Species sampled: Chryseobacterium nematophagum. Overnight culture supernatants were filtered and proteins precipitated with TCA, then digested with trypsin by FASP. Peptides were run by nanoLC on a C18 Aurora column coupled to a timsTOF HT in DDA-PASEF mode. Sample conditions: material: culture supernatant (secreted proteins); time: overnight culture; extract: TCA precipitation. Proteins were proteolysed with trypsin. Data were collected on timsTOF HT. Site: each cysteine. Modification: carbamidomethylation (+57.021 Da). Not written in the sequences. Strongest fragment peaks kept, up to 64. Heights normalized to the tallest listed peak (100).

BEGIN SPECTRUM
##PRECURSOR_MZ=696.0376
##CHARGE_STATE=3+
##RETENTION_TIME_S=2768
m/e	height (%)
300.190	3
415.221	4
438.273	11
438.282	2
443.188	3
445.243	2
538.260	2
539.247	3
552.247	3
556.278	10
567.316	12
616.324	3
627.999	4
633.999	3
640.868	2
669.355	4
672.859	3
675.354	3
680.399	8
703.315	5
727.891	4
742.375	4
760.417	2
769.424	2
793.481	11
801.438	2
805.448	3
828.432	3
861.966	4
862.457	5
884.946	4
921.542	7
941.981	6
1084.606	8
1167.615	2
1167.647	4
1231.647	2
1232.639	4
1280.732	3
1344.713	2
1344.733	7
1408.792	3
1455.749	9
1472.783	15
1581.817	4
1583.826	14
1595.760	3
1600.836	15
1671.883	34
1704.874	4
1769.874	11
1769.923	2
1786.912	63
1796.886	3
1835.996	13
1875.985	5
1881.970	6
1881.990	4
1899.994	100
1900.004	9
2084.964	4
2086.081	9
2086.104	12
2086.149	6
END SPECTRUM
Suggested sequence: SVIDAQQLM(ox)YQLLEYKK (near certain)
Modifications: oxidation on M9; Molecular formula: C94H152N22O29S; Monoisotopic mass: 2085.0816 Da; Precursor error: +4.5 ppm; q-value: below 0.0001; Protein match: Triosephosphate isomerase (tpiA, A0A3M7L7U7); Position in protein: 15-31; Observed mass: 2085.091 Da; Stretches of unproven order: S1-V2, Y15-K17
Assigned peaks: [(438.273, "y3"), (567.316, "y4"), (680.399, "y5"), (793.481, "y6"), (921.542, "y7"), (1084.606, "y8"), (1231.647, "y9"), (616.324, "y9++"), (1344.733, "y10"), (672.859, "y10++"), (1472.783, "y11"), (1600.836, "y12"), (1671.883, "y13"), (1786.912, "y14"), (1899.994, "y15"), (633.999, "y15+++"), (300.190, "b3"), (415.221, "b4"), (742.375, "b7"), (1167.647, "y9-CH4SO"), (1280.732, "y10-CH4SO"), (640.868, "y10-CH4SO++"), (1408.792, "y11-CH4SO"), (1455.749, "y11-NH3"), (727.891, "y11-H2O++"), (1583.826, "y12-NH3"), (1769.874, "y14-NH3"), (884.946, "y14-H2O++"), (1835.996, "y15-CH4SO"), (1881.970, "y15-H2O"), (941.981, "y15-NH3++"), (1875.985, "b16-CH4SO"), (2086.104, "parent"), (443.188, "internal DAQQ"), (552.247, "internal QLM(ox)Y"), (1232.639, "y9 isotope")]